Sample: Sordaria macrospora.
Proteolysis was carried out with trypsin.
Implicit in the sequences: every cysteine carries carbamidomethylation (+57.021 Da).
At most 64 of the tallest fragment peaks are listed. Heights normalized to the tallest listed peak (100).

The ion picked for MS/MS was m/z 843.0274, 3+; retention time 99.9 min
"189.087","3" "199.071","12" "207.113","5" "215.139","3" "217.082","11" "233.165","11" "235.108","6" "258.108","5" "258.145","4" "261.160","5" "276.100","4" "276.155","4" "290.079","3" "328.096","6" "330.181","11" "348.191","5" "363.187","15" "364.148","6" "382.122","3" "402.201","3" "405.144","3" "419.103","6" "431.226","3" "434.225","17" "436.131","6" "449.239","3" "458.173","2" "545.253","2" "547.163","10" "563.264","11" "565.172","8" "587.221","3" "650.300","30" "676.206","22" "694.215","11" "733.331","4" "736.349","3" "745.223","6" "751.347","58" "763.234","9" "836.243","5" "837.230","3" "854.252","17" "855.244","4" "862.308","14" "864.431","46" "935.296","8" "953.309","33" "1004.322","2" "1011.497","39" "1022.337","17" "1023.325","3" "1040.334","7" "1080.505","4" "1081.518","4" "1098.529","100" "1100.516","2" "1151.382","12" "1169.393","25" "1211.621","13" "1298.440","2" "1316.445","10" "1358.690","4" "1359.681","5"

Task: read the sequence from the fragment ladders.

Since the precursor at m/z 843.0274 has charge 3+, its neutral mass is 2526.060 Da.

y fragments, read from the C-terminus, starting with one water and one proton (19.018):
y2 276.155: +257.137 = a gap that may be E + K, or R + T (this step gives no order)
y3 363.187: +87.032 = S
y4 434.225: +71.038 = A
y5 563.264: +129.039 = E
y6 650.300: +87.036 = S
y7 751.347: +101.047 = T
y8 864.431: +113.084 = L/I
y9 1011.497: +147.066 = F
y10 1098.529: +87.032 = S
y11 1211.621: +113.092 = L/I
y12 1358.690: +147.069 = F
The last y ion falls 1168.38 short of MH+, which corresponds to a gap (residues unknown)

b series from the N-terminal end, starting value H+ (1.007):
b2 290.079: +289.072 = a gap that may be C(+57.02) + E (this step gives no order)
b4 565.172: +275.093 = a gap that may be M(+15.99) + Q (this step gives no order)
b5 694.215: +129.043 = E
b6 854.252: +160.037 = C(+57.02)
b7 953.309: +99.057 = V
b8 1040.334: +87.025 = S
b9 1169.393: +129.059 = E
b10 1316.445: +147.052 = F

The steps fix {289.072}{275.093}ECVSEFLSFLTSEAS{257.137}, where a mass stands for residues that they leave open. L = Leu or Ile.

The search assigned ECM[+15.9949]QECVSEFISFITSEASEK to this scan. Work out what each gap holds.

EC[+57.0215] weighs 289.073, for the gap of 289.072.
M[+15.9949]Q weighs 275.094, for the gap of 275.093.
EK weighs 257.138, for the gap of 257.137.
The peptide's calculated mass is 2526.060 Da.

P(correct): 0.99
Labelled peaks:
y2	276.16
y3	363.19
y4	434.23
y5	563.26
y6	650.30
y7	751.35
y8	864.43
y9	1011.50
y10	1098.53
y11	1211.62
y12	1358.69
b2	290.08
b4	565.17
b5	694.22
b6	854.25
b7	953.31
b8	1040.33
b9	1169.39
b10	1316.45
y2-18	258.15
y5-18	545.25
y7-18	733.33
y10-18	1080.51
y10-17	1081.52
b3-18	419.10
b4-18	547.16
b5-18	676.21
b6-18	836.24
b6-17	837.23
b7-18	935.30
b8-18	1022.34
b8-17	1023.33
b9-18	1151.38
b10-18	1298.44
int. TS	189.09
int. SE-18	199.07
int. SF-28	207.11
int. IT	215.14
int. SE	217.08
int. FI-28	233.17
int. SF	235.11
int. QE	258.11
int. FI	261.16
int. M[+15.9949]Q	276.10
int. FIS-18	330.18
int. FIS	348.19
int. SEF	364.15
int. M[+15.9949]QE	405.14
int. CM[+15.9949]Q	436.13
int. SFIT	449.24
y12+i	1359.68